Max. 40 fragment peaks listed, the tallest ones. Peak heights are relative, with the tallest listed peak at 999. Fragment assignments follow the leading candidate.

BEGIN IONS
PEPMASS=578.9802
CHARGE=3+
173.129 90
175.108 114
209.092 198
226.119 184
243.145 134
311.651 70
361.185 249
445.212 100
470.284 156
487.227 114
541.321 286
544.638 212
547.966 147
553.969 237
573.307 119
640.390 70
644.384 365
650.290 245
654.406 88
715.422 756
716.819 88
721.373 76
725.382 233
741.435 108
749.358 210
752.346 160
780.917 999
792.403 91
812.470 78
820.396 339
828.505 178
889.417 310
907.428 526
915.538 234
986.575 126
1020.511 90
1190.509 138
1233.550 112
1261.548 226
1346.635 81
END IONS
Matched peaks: {"y2": 175.11, "y6": 644.38, "y7": 715.42, "y8": 828.51, "y9": 915.54, "y10": 986.58, "b4": 487.23, "b5": 650.29, "b6": 749.36, "b7": 820.40, "b8": 907.43, "b9": 1020.51, "b14^2": 780.92, "b8-H2O": 889.42, "b8-H2O^2": 445.21, "a7": 792.40, "parent-NH3^3": 573.31, "int NK": 243.15, "int ARNK": 470.28}
Likeliest peptide: TNDRYVASLAARNKVG
Confidence: 99%
Chemical formula: C73H123N25O24; Cleavages seen: 8 of 15; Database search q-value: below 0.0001; Protein: Interleukin-6 receptor subunit beta (Il6st, Q00560)

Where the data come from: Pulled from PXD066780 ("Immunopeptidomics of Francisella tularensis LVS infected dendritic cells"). No protease step here; the peptides were measured undigested. The mass spectrometer was Q Exactive.